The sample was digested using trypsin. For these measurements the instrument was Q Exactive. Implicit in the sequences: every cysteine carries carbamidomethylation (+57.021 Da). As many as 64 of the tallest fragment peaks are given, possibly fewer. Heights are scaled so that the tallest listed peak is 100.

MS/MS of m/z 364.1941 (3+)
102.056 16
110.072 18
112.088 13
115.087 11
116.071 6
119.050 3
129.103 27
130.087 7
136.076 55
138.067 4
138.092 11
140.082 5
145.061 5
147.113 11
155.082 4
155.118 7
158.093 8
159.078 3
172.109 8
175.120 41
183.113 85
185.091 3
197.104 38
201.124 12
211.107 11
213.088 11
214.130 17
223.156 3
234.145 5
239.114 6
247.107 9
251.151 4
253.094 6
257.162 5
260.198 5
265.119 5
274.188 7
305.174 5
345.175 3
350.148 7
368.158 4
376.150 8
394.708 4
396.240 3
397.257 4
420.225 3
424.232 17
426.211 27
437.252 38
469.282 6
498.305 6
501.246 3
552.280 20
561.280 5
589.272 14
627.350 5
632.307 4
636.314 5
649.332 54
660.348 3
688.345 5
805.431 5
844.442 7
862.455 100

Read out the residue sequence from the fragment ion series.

Given a precursor m/z of 364.1941 and a charge of 3+, the neutral mass equals 1089.560 Da.

With water plus a proton (19.018) as the starting point, the y ladder from the C-terminus reads:
y1 175.120: +156.102 = R
y2 274.188: +99.068 = V
y3 437.252: +163.064 = Y
y4 552.280: +115.028 = D
y5 649.332: +97.052 = P
y6 805.431: +156.099 = R
y7 862.455: +57.024 = G
Whole peptide (MH+) minus the last y ion: 228.11 = a gap (could be D + L/I, or E + V, or M + P, in either order)

That gives [gap 228.11]GRPDYVR; these steps do not settle the rest.

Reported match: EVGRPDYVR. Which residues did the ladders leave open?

228.11 Da is EV, whose residues add up to 228.111.
Calculated mass 1089.557 Da; observed 1089.560 Da.

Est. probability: 0.99
Marked peaks:
102.056	a1
112.088	imm R-NH3
136.076	imm Y
158.093	y1-NH3
175.120	y1
185.091	int PD-CO
201.124	a2
211.107	b2-H2O
213.088	int PD
214.130	int GR
257.162	y2-NH3
274.188	y2
376.150	int PDY
394.708	y6-NH3++
420.225	y3-NH3
424.232	b4-H2O
426.211	int GRPD
437.252	y3
552.280	y4
632.307	y5-NH3
636.314	b6-H2O
649.332	y5
805.431	y6
844.442	y7-H2O
862.455	y7